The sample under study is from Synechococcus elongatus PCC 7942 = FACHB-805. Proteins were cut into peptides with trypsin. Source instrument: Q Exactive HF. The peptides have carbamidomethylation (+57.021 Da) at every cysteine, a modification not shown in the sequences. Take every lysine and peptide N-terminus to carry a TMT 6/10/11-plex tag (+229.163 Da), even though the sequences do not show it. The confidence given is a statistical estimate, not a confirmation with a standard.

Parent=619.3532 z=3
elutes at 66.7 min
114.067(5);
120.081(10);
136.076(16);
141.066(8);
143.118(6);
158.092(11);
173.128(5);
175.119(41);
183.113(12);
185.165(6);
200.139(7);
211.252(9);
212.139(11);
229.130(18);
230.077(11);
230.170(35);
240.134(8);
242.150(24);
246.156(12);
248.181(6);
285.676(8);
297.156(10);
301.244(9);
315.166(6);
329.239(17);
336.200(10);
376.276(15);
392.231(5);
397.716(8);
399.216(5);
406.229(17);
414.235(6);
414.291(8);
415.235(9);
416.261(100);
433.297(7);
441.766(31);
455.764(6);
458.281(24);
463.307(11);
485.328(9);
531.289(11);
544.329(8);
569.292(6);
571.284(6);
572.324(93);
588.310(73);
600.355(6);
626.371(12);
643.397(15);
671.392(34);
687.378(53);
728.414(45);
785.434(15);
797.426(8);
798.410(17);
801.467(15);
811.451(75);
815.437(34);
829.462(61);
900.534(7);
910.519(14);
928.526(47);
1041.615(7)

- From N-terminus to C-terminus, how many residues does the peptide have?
  Length: 16 residues.

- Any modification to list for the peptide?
  No.

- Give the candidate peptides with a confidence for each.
  VENVGTVLQVGDGIAR
Assignment confidence: 99%
Alternative assignments: n/a

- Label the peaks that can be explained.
  y1-17 158.092, y1 175.119, y2-17 229.130, int GDG 230.077, whole tag 230.170, int LQ 242.150, y2 246.156, a1 301.244, b1 329.239, y8-18^2 399.216, y4 416.261, y9-18^2 455.764, b2 458.281, y5 531.289, a3 544.329, y6-17 571.284, b3 572.324, y6 588.310, a4 643.397, b4 671.392, y7 687.378, b5 728.414, y8-18 797.426, y8-17 798.410, a6 801.467, b6-18 811.451, y8 815.437, b6 829.462, a7 900.534, b7-18 910.519, b7 928.526, b8 1041.615

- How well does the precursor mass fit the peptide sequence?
  Theoretical m/z = 619.3528, thus error = +0.6 ppm.

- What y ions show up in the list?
  y1, y2, y4, y5, y6, y7 and y8.

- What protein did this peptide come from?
  ATP synthase subunit alpha (atpA, Q31RF1), residues 26 to 41; number of other genes with the same peptide: 1.